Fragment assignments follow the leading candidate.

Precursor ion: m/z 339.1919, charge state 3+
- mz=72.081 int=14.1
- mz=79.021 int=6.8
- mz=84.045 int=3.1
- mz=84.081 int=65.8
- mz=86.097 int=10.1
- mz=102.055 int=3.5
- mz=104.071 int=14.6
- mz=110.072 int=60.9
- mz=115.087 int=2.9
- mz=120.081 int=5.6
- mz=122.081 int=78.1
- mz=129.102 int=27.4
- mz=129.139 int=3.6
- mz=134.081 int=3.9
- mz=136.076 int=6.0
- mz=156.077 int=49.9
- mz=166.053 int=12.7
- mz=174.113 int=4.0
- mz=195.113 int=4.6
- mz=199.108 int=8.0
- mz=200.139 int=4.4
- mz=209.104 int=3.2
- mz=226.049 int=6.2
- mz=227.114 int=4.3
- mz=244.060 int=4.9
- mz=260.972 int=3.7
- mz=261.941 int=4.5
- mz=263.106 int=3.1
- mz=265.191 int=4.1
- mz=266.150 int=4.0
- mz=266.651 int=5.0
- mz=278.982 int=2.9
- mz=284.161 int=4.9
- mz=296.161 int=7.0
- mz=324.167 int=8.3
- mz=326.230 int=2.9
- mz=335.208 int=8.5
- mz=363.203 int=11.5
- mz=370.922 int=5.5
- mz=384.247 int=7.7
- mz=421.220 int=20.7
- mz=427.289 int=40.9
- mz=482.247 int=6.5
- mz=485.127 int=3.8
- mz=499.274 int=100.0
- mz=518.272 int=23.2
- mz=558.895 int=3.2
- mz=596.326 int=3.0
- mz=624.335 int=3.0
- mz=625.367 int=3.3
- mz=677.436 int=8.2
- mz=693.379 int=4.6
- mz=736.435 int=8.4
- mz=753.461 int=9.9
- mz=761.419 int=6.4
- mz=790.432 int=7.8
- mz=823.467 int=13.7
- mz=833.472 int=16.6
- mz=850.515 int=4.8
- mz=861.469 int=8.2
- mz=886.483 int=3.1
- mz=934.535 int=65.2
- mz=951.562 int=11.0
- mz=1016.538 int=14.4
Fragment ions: 166.053 -> y1 | 263.106 -> y2 | 200.139 -> b2 | 753.461 -> b7 | 850.515 -> b8 | 199.108 -> y2-CH4SO | 296.161 -> y3-CH4SO | 624.335 -> y6-CH4SO | 823.467 -> y8-CH4SO | 736.435 -> b7-NH3 | 84.045 -> imm(E-H2O) | 84.081 -> imm(K-NH3) | 102.055 -> imm(E)
First choice: KAKKEAPPM(ox)
P(correct): 90%
PTMs: oxidation on M9; Chemical formula: C44H78N12O13S; Theoretical neutral mass: 1014.5532 Da; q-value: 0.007; From protein: Small ribosomal subunit protein uS19 (RPS15, P62841); Location: 62-70; Neutral mass: 1014.554 Da

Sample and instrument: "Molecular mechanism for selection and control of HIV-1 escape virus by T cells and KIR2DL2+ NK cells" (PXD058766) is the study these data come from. Organisms in this study: Homo sapiens and Human immunodeficiency virus 1. The sample: strain: CD4.221-C*12:02; material: B lymphoblastoid cells; treatment: HIV-1 NL4-3 PolV472A infection; genotype: virus Pol V472A mutant; time: 3 days post infection; extract: HLA class I peptides (W6/32 immunoprecipitation); fraction: odd fraction pool. No protease step here; the peptides were measured undigested. Source instrument: Q Exactive HF.